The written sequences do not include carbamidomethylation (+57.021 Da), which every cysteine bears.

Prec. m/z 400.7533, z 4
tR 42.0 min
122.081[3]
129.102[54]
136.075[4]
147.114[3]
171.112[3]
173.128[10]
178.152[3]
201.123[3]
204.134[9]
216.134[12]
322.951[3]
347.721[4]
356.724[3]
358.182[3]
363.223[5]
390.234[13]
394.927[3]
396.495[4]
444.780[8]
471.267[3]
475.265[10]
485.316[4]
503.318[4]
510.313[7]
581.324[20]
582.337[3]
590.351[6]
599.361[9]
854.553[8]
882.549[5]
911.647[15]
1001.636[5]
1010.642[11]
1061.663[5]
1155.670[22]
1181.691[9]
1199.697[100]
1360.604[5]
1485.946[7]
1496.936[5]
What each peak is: y2 +KG at 204.134; y4 +VS at 390.234; y5 +L at 503.318; y6 +S at 590.351; y9^2 +GLK at 444.780; y10 +L at 1001.636; y14 at 1485.946; b3 +NSR at 358.182; b4 +I at 471.267; b5 +K at 599.361; b6^2 +L at 356.724; b8 +GL at 882.549; b9 +K at 1010.642; b5-NH3 at 582.337; b6-H2O^2 at 347.721; a8 at 854.553; precursor-NH3^4 at 396.495; int(SRIK) at 485.316
Best candidate: NSRIKLGLKSLVSKG
How sure: 50%
Close rivals: NSRIKLGIKSLVSKG (50%)
Mass alone cannot separate the I and L versions.
Observed mass: 1598.984 Da

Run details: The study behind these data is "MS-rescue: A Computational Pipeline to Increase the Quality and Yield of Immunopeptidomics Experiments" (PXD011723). The sample was sourced from Homo sapiens. The sample: strain: Jurkat; material: cells; health: T-cell acute lymphoblastic leukemia; treatment: lysis with sodium deoxycholate; dose: 0.25% (w/v); extract: HLA class I immunoprecipitation (W6/32); fraction: pooled odd fractions. No digest: the peptides were measured without adding a protease. Spectra from Orbitrap Fusion Lumos.